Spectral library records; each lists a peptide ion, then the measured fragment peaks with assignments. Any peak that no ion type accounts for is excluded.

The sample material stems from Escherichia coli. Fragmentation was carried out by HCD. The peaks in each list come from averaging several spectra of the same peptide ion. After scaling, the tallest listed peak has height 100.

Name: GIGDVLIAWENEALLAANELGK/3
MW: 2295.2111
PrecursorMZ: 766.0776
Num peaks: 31
159.092 12 Imm-W
204.134 20 y2
258.124 9 internal AW
272.124 7 internal GDV
316.130 5 internal WE
317.219 18 y3
343.161 11 b4
357.176 6 internal NEL
373.136 5 internal ENE
386.167 10 internal AANE
414.238 8 a5
442.230 17 b5
446.261 8 y4
527.321 7 a6
537.304 5 b6-18
555.314 19 b6
559.215 5 internal WENE
560.304 20 y5
631.341 56 y6
640.406 6 a7
668.399 19 b7
702.378 100 y7
739.436 11 b8
815.463 74 y8
925.515 6 b9
928.549 33 y9
999.586 18 y10
1054.561 6 b10
1242.668 7 y12
1297.642 9 b12
1368.681 14 b13
Match confidence: 99%

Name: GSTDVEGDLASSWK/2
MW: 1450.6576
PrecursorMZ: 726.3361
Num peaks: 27
129.102 33 y1-18
130.086 23 y1-17
145.061 36 b2
147.113 39 y1
159.092 21 Imm-W
187.108 37 internal DV-28
199.071 23 internal TD-18
215.102 13 internal DV
217.082 40 internal TD
228.098 41 b3-18
333.193 35 y2
343.124 41 b4-18
361.135 47 b4
415.182 15 internal EGDL
420.224 32 y3
432.209 17 a5
442.193 20 b5-18
460.203 23 b5
507.257 49 y4
578.294 34 y5
691.377 30 y6
806.404 14 y7
863.425 94 y8
974.457 21 y9-18
992.468 100 y9
1091.537 28 y10
1206.562 18 y11
Match confidence: 99%

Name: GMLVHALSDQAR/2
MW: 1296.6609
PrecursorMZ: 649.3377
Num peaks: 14
101.071 24 Imm-Q
104.053 15 Imm-M
110.071 100 Imm-H
112.087 13 Imm-R-17
158.092 24 y1-17
161.074 14 a2
175.119 80 y1
189.069 31 b2
302.153 27 b3
374.214 21 y3
449.229 24 y8(2+)
689.357 21 y6
760.395 38 y7
897.454 27 y8
Match confidence: 99%

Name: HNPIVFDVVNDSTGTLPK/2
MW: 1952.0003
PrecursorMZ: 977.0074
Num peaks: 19
147.113 6 y1
224.115 8 a2
235.083 21 b2-17
244.166 23 y2
252.109 100 b2
325.187 8 internal NPI
462.246 9 b4
561.317 9 b5
703.399 8 y7
823.410 5 b7
922.474 6 b8
932.470 8 y9
1021.546 5 b9
1031.537 7 y10
1130.606 8 y11
1245.636 8 y12
1392.702 17 y13
1491.773 11 y14
1701.911 37 y16
Match confidence: 99%

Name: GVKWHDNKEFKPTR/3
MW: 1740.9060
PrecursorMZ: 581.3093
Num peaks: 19
129.102 100 a2
175.119 19 y1
276.167 8 y2
324.146 8 internal WH
373.220 28 y3
471.273 7 b4
501.316 10 y4
510.287 10 y8(2+)
529.280 18 y12(3+)
567.800 9 y9(2+)
575.637 7 precursor-17(3+)
636.329 40 y10(2+)
648.383 26 y5
720.857 11 y11-17(2+)
729.369 41 y11(2+)
777.425 17 y6
793.419 19 y12(2+)
1019.565 7 y8
1134.590 9 y9
Match confidence: 99%